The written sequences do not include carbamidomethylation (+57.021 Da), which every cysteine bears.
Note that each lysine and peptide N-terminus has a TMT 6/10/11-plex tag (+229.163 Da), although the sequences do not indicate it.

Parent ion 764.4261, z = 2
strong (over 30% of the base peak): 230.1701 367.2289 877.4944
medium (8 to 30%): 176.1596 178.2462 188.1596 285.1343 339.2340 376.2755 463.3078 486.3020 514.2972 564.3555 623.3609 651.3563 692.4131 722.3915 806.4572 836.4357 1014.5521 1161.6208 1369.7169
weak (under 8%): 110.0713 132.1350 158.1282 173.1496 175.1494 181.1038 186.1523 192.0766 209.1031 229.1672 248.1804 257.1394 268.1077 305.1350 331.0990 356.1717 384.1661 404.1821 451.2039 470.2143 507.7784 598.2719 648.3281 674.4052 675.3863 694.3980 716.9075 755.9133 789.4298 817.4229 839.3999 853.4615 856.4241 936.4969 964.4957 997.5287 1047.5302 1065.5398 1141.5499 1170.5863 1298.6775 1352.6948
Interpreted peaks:
376.28 y1
463.31 y2
564.36 y3
692.41 y4
806.46 y5
877.49 y6
1014.55 y7
507.78 y7^2+
1161.62 y8
367.23 b1
514.30 b2
651.36 b3
722.39 b4
836.44 b5
964.50 b6
1065.54 b7
674.41 y4-H2O
675.39 y4-NH3
789.43 y5-NH3
997.53 y7-NH3
1047.53 b7-H2O
339.23 a1
486.30 a2
623.36 a3
694.40 a4
936.50 a6
755.91 p-NH3^2+
209.10 internal HA
257.14 internal FH-CO
285.13 internal FH
356.17 internal FHA
451.20 internal HANQ
470.21 internal FHAN
110.07 imm(H)
230.17 intact tag
Potential peptides:
- HFHANQTSK: 99%
Modifications: only the fixed ones | Chemical formula: C62[13C]8H108N18[15N]2O18 | Theoretical neutral mass: 1526.8360 Da | Mass error: +1.1 ppm | Intensity explained: 81% | Cleavages seen: 8 of 8 | Protein match: Selenocysteine lyase (SCLY, Q96I15) | Protein positions: 113-121 | Observed mass: 1526.838 Da

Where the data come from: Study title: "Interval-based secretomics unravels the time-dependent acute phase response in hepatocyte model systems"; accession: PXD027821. Taxon: Homo sapiens. Sample conditions: material: secretome (cell culture supernatant). The protein sample was treated with trypsin for digestion. Analysis was carried out on Q Exactive.